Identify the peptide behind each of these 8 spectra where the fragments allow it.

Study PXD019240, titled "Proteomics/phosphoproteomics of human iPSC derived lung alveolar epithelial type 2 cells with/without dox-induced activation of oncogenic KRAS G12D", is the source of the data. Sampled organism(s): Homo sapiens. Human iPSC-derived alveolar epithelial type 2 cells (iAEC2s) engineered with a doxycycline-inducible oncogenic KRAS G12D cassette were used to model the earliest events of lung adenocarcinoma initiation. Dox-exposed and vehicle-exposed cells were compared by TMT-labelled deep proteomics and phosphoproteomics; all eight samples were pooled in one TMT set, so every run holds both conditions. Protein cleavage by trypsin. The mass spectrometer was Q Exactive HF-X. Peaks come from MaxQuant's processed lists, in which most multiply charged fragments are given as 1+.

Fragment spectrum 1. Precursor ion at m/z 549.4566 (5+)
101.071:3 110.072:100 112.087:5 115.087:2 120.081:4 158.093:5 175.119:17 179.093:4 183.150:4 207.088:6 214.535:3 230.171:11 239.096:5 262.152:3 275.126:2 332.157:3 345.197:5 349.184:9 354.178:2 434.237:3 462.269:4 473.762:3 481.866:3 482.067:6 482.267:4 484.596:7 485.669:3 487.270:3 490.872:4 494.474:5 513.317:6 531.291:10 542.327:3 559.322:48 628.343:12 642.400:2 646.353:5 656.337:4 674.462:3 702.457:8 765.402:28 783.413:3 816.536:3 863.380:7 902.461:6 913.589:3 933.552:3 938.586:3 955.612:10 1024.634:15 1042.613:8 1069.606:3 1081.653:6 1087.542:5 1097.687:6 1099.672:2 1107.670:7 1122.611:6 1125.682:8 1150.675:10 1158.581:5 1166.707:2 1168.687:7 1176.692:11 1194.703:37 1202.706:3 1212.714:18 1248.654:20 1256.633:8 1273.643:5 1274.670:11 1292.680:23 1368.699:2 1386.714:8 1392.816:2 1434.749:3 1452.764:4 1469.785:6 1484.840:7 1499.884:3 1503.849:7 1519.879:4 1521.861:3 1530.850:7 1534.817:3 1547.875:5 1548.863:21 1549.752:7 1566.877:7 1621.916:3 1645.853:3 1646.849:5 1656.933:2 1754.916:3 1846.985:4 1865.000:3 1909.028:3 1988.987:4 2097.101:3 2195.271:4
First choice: [TMT6plex]-DK[TMT6plex]PRS[Phospho]TS[Phospho]PAGQHHS[Phospho]PISSR
Estimated confidence: likely, 75%
Next best: [TMT6plex]-DK[TMT6plex]PRST[Phospho]S[Phospho]PAGQHHS[Phospho]PISSR [unlikely, 20%]
These differ only in where the modification sits.
Species: Homo sapiens
Ion assignments for the leading candidate: 101.071 is imm(Q), 110.072 is imm(H), 112.087 is imm(R-NH3), 158.093 is y1-NH3, 175.119 is y1, 230.171 is tag ion, 262.152 is y2, 275.126 is internal-HH, 332.157 is y3-NH3, 345.197 is b1, 349.184 is y3, 354.178 is internal-PAGQ, 462.269 is y4, 559.322 is y5, 628.343 is y6-H3PO4, 674.462 is a2, 702.457 is b2, 765.402 is y7-H3PO4, 863.380 is y7, 902.461 is y8-H3PO4, 938.586 is b4-NH3, 955.612 is b4, 1024.634 is b5-H3PO4, 1087.542 is y10-H3PO4, 1122.611 is b5, 1125.682 is b6-H3PO4, 1158.581 is y11-H3PO4, 1292.680 is b7-H3PO4, 1645.853 is b11-H3PO4

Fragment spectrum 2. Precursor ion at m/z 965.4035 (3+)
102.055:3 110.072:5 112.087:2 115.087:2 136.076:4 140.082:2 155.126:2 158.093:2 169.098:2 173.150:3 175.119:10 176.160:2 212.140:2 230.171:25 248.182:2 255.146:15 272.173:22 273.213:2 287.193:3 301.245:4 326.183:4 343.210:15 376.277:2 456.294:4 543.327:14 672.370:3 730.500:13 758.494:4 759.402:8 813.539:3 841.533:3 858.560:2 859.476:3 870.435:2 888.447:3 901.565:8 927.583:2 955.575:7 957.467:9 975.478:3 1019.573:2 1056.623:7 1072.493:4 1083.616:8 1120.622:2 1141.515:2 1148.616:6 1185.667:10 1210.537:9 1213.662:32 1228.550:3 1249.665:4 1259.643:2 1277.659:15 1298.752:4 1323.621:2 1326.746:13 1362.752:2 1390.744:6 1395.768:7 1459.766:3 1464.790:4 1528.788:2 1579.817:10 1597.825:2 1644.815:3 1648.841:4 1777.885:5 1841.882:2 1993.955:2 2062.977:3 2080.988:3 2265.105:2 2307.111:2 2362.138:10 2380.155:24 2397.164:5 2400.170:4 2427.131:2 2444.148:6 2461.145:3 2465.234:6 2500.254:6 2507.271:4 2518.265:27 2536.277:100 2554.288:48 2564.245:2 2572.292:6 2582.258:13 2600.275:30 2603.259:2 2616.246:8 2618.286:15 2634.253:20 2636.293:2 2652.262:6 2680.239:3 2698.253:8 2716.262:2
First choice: [TMT6plex]-GGGK[TMT6plex]M[Oxidation]NEEIS[Phospho]S[Phospho]DS[Phospho]ESESLAPR
Estimated confidence: confident, 99%
Calculated monoisotopic mass: 2893.1897 Da
Species: Homo sapiens
Ion assignments: 102.055 is imm(E), 112.087 is imm(R-NH3), 158.093 is y1-NH3, 175.119 is y1, 230.171 is tag ion, 255.146 is y2-NH3, 272.173 is y2, 287.193 is b1, 326.183 is y3-NH3, 343.210 is y3, 456.294 is y4, 543.327 is y5, 672.370 is y6, 730.500 is a4, 758.494 is b4, 759.402 is y7, 841.533 is b5-CH4SO, 870.435 is y8-H2O, 888.447 is y8, 955.575 is b6-CH4SO, 957.467 is y9-H3PO4, 1019.573 is b6, 1072.493 is y10-H3PO4, 1120.622 is a7, 1148.616 is b7, 1213.662 is b8-CH4SO, 1249.665 is a8, 1259.643 is b8-H2O, 1277.659 is b8, 1326.746 is b9-CH4SO, 1362.752 is a9, 1390.744 is b9, 1459.766 is b10-H3PO4

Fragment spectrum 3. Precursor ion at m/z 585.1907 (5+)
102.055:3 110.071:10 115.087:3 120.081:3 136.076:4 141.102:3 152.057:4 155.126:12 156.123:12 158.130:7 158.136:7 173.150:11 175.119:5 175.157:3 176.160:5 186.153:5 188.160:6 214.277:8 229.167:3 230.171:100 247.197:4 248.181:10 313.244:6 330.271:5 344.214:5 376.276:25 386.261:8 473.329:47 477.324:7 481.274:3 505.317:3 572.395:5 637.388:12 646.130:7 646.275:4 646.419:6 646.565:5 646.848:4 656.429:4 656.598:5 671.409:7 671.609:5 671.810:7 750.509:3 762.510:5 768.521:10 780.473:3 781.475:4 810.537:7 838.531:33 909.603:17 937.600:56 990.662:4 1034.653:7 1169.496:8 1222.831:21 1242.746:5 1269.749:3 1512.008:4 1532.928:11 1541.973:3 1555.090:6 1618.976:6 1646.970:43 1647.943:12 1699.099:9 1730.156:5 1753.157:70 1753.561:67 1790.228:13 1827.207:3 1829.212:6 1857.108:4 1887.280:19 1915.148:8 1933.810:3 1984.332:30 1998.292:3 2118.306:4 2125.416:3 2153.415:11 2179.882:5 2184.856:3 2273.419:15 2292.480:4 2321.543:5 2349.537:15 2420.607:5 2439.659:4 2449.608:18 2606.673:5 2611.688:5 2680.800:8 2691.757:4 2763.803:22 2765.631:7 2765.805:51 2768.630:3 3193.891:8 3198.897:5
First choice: [TMT6plex]-NHK[TMT6plex]VPPPIK[TMT6plex]PK[TMT6plex]PVVPK[TMT6plex] isolated at M+1
Estimated confidence: confident, 99%
Calculated monoisotopic mass: 2919.9128 Da
Species: Homo sapiens
Ion assignments: 110.071 is imm(H), 230.171 is tag ion, 344.214 is b1, 376.276 is y1, 473.329 is y2, 481.274 is b2, 572.395 is y3, 750.509 is internal-PK[TMT6plex]PVV, 762.510 is internal-PPPIK[TMT6plex], 768.521 is y5, 810.537 is a3, 838.531 is b3, 909.603 is a4, 937.600 is b4, 1034.653 is b5, 1222.831 is y7, 1699.099 is b9, 1790.228 is y10, 1887.280 is y11, 1984.332 is y12, 2125.416 is a11, 2153.415 is b11, 2321.543 is a13, 2349.537 is b13

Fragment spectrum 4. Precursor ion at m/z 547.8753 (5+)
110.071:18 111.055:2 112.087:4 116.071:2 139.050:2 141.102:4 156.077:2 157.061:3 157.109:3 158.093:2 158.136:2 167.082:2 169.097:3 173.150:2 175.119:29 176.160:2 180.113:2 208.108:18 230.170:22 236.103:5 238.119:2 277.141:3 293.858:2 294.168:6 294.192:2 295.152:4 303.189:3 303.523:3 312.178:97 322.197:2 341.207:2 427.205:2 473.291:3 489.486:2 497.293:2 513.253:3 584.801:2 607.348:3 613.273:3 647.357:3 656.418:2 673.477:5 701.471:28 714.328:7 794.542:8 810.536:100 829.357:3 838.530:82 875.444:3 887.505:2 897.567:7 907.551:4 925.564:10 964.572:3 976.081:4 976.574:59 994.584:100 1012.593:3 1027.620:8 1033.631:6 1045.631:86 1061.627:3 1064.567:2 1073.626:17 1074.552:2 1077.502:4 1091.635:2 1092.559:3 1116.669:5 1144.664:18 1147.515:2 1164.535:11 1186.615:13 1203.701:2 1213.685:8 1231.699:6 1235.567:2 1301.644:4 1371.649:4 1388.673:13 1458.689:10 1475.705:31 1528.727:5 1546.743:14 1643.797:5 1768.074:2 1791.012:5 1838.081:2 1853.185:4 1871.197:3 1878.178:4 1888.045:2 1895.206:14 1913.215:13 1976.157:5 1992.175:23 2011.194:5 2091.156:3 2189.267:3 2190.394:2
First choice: [TMT6plex]-K[TMT6plex]GGHSS[Phospho]PASSDK[TMT6plex]N[Deamidated]SNSNHR
Estimated confidence: likely, 65%
Next best: [TMT6plex]-K[TMT6plex]GGHSS[Phospho]PASSDK[TMT6plex]NSNSN[Deamidated]HR [unlikely, 25%]
Species: Homo sapiens
Ion assignments for the leading candidate: 110.071 is imm(H), 112.087 is imm(R-NH3), 141.102 is internal-PA-CO, 157.109 is y1-H2O, 158.093 is y1-NH3, 169.097 is internal-PA, 175.119 is y1, 230.170 is tag ion, 294.168 is y2-H2O, 295.152 is y2-NH3, 312.178 is y2, 473.291 is internal-DK[TMT6plex], 513.253 is y4, 584.801 is y8-H2O^2, 647.357 is internal-SSDK[TMT6plex], 673.477 is a3, 701.471 is b3, 714.328 is y6, 810.536 is a4, 829.357 is y7, 838.530 is b4, 897.567 is a5, 907.551 is b5-H2O, 925.564 is b5, 994.584 is b6-H3PO4, 1064.567 is a6, 1074.552 is b6-H2O, 1091.635 is b7-H3PO4, 1092.559 is b6, 1186.615 is y8, 1301.644 is y9, 1371.649 is y10-NH3, 1388.673 is y10, 1458.689 is y11-NH3, 1475.705 is y11, 1528.727 is y12-H2O, 1546.743 is y12, 1643.797 is y13

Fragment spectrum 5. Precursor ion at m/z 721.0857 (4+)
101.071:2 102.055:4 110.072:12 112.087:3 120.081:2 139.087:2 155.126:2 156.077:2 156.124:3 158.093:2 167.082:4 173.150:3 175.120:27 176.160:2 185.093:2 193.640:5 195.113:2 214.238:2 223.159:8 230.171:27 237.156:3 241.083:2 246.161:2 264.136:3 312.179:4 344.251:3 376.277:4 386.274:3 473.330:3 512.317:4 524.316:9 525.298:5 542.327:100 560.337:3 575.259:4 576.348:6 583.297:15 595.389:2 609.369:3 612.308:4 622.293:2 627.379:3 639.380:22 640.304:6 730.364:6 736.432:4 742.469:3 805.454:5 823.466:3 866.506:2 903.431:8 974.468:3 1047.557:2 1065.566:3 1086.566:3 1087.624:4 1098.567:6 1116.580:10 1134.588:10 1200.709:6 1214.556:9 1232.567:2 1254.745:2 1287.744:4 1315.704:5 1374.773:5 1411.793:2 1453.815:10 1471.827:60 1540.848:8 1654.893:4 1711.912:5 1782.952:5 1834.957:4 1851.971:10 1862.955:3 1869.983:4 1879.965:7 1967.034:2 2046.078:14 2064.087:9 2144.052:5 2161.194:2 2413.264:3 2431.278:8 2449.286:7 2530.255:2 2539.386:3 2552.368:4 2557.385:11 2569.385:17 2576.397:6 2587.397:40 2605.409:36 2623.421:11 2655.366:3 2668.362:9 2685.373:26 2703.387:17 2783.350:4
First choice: [TMT6plex]-RSS[Phospho]PPS[Phospho]AGNS[Phospho]PSSLK[TMT6plex]FPSSHR
Estimated confidence: probable, 95%
Calculated monoisotopic mass: 2880.3128 Da
Species: Homo sapiens
Ion assignments: 110.072 is imm(H), 112.087 is imm(R-NH3), 120.081 is imm(F), 158.093 is y1-NH3, 167.082 is internal-PS-H2O, 175.120 is y1, 185.093 is internal-PS, 193.640 is b1^2, 195.113 is internal-PP, 230.171 is tag ion, 237.156 is b2^2, 312.179 is y2, 386.274 is b1, 542.327 is b3-H3PO4, 583.297 is y5, 612.308 is a3, 622.293 is b3-H2O, 639.380 is b4-H3PO4, 640.304 is b3, 730.364 is y6, 736.432 is b5-H3PO4, 742.469 is internal-PSSLK[TMT6plex], 903.431 is b6-H3PO4, 974.468 is b7-H3PO4, 1087.624 is y7, 1200.709 is y8, 1287.744 is y9, 1374.773 is y10, 1453.815 is y11-H2O, 1471.827 is y11, 1540.848 is y12-H3PO4, 1654.893 is y13-H3PO4, 1711.912 is y14-H3PO4, 1782.952 is y15-H3PO4, 2144.052 is y18-H3PO4

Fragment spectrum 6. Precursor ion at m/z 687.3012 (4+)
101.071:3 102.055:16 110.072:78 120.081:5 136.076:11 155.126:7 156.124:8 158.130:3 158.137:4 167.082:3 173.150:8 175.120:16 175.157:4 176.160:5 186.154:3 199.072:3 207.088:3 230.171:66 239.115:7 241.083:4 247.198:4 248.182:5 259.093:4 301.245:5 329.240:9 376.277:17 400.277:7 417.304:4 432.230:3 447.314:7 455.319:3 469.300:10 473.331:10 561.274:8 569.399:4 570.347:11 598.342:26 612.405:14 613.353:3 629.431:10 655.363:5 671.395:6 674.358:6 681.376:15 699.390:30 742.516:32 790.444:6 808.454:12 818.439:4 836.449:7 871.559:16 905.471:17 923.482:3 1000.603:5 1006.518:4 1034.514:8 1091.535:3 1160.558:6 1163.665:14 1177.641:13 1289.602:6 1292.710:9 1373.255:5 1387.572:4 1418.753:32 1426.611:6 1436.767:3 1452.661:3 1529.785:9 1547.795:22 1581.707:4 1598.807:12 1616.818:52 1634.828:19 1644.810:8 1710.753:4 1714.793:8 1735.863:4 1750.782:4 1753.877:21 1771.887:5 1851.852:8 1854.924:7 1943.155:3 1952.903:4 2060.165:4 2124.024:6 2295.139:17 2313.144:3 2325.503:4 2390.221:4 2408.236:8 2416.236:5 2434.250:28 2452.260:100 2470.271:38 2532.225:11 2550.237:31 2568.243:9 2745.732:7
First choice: [TMT6plex]-VAS[Phospho]ETHS[Phospho]EGS[Phospho]EYEELPK[TMT6plex]R
Estimated confidence: probable, 95%
Calculated monoisotopic mass: 2745.1743 Da
Species: Homo sapiens
Ion assignments: 102.055 is imm(E), 110.072 is imm(H), 136.076 is imm(Y), 175.120 is y1, 230.171 is tag ion, 301.245 is a1, 329.240 is b1, 400.277 is b2, 469.300 is b3-H3PO4, 598.342 is b4-H3PO4, 612.405 is y3-NH3, 629.431 is y3, 699.390 is b5-H3PO4, 742.516 is y4, 836.449 is b6-H3PO4, 871.559 is y5, 1000.603 is y6, 1163.665 is y7, 1292.710 is y8, 1418.753 is y10-H3PO4, 1547.795 is y11-H3PO4, 1714.793 is y12-H3PO4, 1851.852 is y13-H3PO4, 1952.903 is y14-H3PO4

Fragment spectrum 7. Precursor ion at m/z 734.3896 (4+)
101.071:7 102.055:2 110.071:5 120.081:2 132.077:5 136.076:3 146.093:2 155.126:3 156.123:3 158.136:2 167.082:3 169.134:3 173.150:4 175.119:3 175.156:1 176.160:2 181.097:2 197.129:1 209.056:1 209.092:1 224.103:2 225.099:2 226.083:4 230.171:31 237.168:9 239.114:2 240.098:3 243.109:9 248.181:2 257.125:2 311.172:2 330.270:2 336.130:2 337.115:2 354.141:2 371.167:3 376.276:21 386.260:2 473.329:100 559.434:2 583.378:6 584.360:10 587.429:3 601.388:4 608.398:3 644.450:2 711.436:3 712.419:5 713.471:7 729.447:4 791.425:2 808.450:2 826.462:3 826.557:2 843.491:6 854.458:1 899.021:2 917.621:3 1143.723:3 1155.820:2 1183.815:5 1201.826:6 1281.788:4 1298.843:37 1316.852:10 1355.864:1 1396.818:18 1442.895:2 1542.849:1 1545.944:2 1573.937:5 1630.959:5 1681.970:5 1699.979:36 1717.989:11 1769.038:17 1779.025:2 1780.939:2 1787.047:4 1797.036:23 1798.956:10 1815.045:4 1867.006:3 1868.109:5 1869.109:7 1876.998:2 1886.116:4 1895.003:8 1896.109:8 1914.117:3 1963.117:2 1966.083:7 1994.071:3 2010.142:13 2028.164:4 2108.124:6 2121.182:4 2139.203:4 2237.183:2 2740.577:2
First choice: [TMT6plex]-K[TMT6plex]GSLK[TMT6plex]N[Deamidated]GS[Phospho]MGS[Phospho]PVNQQPK[TMT6plex]
Estimated confidence: probable, 90%
Calculated monoisotopic mass: 2933.5258 Da
Species: Homo sapiens
Ion assignments: 101.071 is imm(Q), 169.134 is internal-PV-CO, 197.129 is internal-PV, 230.171 is tag ion, 237.168 is y2^2, 243.109 is internal-NQ, 257.125 is internal-QQ, 311.172 is internal-PVN, 371.167 is internal-NQQ, 376.276 is y1, 473.329 is y2, 559.434 is a1, 583.378 is y3-H2O, 584.360 is y3-NH3, 587.429 is b1, 601.388 is y3, 644.450 is b2, 711.436 is y4-H2O, 712.419 is y4-NH3, 713.471 is b3-H2O, 729.447 is y4, 826.462 is y5-NH3, 826.557 is b4-H2O, 843.491 is y5, 1183.815 is b5-H2O, 1201.826 is b5, 1298.843 is b6-H2O, 1316.852 is b6, 1355.864 is b7-H2O, 1442.895 is b8-H3PO4, 1573.937 is b9-H3PO4, 1630.959 is b10-H3PO4, 1895.003 is b12-H3PO4, 1994.071 is b13-H3PO4, 2108.124 is b14-H3PO4

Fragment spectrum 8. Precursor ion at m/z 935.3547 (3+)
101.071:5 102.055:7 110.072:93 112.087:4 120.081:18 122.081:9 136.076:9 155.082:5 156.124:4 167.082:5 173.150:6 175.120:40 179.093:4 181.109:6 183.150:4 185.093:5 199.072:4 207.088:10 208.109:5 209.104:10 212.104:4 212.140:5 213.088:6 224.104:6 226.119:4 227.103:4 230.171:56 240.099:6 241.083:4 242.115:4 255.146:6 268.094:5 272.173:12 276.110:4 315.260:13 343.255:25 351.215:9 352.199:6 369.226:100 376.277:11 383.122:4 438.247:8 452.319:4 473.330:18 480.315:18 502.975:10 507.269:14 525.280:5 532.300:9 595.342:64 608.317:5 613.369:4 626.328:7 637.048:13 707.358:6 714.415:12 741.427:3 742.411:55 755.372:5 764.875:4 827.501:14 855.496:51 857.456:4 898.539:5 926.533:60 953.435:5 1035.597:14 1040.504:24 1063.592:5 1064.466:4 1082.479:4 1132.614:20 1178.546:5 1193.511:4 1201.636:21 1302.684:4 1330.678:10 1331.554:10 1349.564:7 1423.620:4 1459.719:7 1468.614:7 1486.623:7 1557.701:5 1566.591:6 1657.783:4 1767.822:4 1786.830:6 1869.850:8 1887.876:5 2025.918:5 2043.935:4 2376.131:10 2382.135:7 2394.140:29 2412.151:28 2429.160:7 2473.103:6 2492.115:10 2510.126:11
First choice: [TMT6plex]-LHDFLAHS[Phospho]S[Phospho]EES[Phospho]EETSS[Phospho]PPR
Estimated confidence: probable, 95%
Calculated monoisotopic mass: 2803.0421 Da
Species: Homo sapiens
Ion assignments: 102.055 is imm(E), 110.072 is imm(H), 112.087 is imm(R-NH3), 120.081 is imm(F), 175.120 is y1, 181.109 is internal-AH-CO, 209.104 is internal-AH, 230.171 is tag ion, 255.146 is y2-NH3, 272.173 is y2, 315.260 is a1, 343.255 is b1, 351.215 is y3-H2O, 352.199 is y3-NH3, 369.226 is y3, 438.247 is y4-H3PO4, 452.319 is a2, 480.315 is b2, 525.280 is y5-H3PO4, 532.300 is b7^2, 595.342 is b3, 626.328 is y6-H3PO4, 714.415 is a4, 742.411 is b4, 755.372 is y7-H3PO4, 827.501 is a5, 855.496 is b5, 898.539 is a6, 926.533 is b6, 1035.597 is a7, 1063.592 is b7, 1132.614 is b8-H3PO4, 1557.701 is b11-H3PO4